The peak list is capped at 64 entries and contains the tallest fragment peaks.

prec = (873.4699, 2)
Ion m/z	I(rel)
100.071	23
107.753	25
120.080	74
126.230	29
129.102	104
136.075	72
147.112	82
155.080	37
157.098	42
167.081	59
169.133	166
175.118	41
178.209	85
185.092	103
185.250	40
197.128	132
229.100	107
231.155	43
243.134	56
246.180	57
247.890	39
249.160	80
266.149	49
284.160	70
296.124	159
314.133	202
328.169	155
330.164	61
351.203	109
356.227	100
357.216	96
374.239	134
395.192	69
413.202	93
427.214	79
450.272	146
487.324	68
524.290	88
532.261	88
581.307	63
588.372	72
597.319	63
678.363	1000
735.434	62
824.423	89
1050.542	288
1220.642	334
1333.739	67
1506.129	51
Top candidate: VPSELGLGEEFTIQVK, 0.99
Calculated mass: 1744.9247 Da | Precursor error: +0.3 ppm | Bonds covered: 11 of 15 | Residues the ladder does not order: V1-P2, G6-L7, G8-E10
Marked peaks: 147.112 [y1 +K]; 246.180 [y2 +V]; 374.239 [y3 +Q]; 487.324 [y4 +I]; 588.372 [y5 +T]; 735.434 [y6 +F]; 1050.542 [y9 +GEE]; 1220.642 [y11 +GL]; 1333.739 [y12 +L]; 197.128 [b2 +VP]; 284.160 [b3 +S]; 413.202 [b4 +E]; 129.102 [y1-H2O]; 356.227 [y3-H2O]; 357.216 [y3-NH3]; 266.149 [b3-H2O]; 395.192 [b4-H2O]; 169.133 [a2]; 296.124 [int. PSE-H2O]; 314.133 [int. PSE]; 330.164 [int. SEL]; 427.214 [int. PSEL]; 597.319 [int. PSELGL]; 120.080 [immonium F]

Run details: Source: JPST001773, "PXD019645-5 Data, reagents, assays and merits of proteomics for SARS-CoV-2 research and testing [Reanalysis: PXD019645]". Proteins were digested with trypsin. For these measurements the instrument was Orbitrap Fusion Lumos.